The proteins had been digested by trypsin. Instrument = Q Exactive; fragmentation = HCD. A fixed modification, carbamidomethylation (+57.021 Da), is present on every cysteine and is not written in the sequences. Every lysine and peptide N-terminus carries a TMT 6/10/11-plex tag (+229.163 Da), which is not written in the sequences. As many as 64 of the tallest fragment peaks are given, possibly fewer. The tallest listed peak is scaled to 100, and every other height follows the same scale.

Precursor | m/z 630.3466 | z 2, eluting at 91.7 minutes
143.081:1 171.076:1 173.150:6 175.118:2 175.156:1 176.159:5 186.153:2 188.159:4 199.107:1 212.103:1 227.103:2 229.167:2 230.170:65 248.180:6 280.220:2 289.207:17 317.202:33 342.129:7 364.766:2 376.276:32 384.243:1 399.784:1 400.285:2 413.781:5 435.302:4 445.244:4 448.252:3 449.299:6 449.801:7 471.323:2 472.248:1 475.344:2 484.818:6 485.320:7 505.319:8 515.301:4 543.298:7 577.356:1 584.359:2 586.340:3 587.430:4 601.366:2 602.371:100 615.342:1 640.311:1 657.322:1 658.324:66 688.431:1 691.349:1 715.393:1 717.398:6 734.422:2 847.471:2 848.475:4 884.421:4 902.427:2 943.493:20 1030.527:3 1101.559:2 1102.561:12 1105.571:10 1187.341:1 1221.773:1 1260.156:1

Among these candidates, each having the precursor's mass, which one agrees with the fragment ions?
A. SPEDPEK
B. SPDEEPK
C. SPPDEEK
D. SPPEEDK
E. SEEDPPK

A, peptide SPEDPEK. Matched b and y ions per candidate: 10 for A, 7 for B, 6 for C, 5 for D and 5 for E.

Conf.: firm
Labelled peaks: {"y3": 602.371, "b4": 658.324, "tag ion": 230.170, "b1": 317.202, "y1": 376.276, "y6": 943.493, "a1": 289.207, "y2": 505.319, "internal-PED": 342.129, "b3": 543.298, "y4": 717.398, "b6": 884.421, "a3": 515.301, "y3-H2O": 584.359, "internal-PE": 227.103, "b4-H2O": 640.311, "internal-PE-CO": 199.107, "y6^2": 472.248}